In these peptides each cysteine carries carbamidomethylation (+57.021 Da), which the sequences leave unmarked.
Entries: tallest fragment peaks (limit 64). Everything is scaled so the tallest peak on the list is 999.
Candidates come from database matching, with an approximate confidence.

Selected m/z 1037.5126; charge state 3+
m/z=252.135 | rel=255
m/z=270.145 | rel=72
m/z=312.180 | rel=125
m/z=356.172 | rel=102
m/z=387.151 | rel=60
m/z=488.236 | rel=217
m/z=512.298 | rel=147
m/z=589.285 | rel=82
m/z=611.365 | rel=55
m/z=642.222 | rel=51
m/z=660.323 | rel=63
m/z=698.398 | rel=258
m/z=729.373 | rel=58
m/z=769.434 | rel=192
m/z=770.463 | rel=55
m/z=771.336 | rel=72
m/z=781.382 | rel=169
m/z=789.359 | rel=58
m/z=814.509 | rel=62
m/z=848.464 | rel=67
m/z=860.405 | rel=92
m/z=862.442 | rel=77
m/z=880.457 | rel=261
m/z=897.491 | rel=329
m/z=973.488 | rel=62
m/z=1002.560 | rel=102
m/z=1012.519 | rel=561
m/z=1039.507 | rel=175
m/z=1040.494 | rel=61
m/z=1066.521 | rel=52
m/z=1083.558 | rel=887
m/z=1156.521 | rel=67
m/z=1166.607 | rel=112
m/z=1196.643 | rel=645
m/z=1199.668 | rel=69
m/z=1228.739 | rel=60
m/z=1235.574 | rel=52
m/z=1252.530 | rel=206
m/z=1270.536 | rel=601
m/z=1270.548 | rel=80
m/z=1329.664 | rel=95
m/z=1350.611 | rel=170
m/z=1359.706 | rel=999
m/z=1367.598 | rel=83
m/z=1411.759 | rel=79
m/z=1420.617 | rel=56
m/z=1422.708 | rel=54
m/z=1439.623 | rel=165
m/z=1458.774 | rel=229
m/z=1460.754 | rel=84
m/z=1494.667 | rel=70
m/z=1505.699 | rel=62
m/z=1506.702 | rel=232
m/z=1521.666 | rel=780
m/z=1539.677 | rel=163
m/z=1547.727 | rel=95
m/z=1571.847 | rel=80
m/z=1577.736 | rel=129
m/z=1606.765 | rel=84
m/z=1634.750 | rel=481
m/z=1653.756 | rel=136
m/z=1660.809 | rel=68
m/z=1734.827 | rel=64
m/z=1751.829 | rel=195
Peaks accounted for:
312.18 → y2 +HR
512.30 → y4 +TV
611.37 → y5 +V
698.40 → y6 +S
769.43 → y7 +A
897.49 → y8 +Q
1012.52 → y9 +D
1083.56 → y10 +A
1196.64 → y11 +L
1359.71 → y12 +Y
1458.77 → y13 +V
1571.85 → y14 +L
781.38 → b8
880.46 → b9 +V
1040.49 → b10 +C
1270.54 → b12 +DD
1367.60 → b13 +P
1539.68 → b15 +AT
1751.83 → b17 +LV
1066.52 → y10-NH3
862.44 → b9-H2O
1252.53 → b12-H2O
1420.62 → b14-H2O
1521.67 → b15-H2O
1634.75 → b16-H2O
252.14 → internal-PAT-H2O
270.15 → internal-PAT
Leading candidate: EGGTVTHVVCDDPATLVYLADQASVTVHR
Est. probability: 0.99
PTMs: only the fixed ones
Elemental formula: C133H212N38O46S
Error: +0.7 ppm
Matched intensity: 70%
Backbone bonds with an ion: 17 of 28
Source protein: DNA ligase-like protein (SRIMR7_20330, A0ABY3Z3G5)
Location: 141-169
Precursor neutral mass: 3109.516 Da

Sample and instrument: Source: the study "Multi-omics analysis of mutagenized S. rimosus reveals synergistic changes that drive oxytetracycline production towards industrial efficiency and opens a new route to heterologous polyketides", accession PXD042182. The sample analysed here came from Streptomyces rimosus subsp. rimosus. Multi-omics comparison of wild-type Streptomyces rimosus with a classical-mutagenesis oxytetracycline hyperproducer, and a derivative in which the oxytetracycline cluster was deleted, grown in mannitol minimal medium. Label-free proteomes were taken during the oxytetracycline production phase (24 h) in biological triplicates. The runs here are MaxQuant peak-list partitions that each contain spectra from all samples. Conditions of this sample: material: cells. Proteolysis: trypsin. The instrument used was Q Exactive HF. Processing: isotope clusters collapsed and converted to charge 1; other peaks left as measured.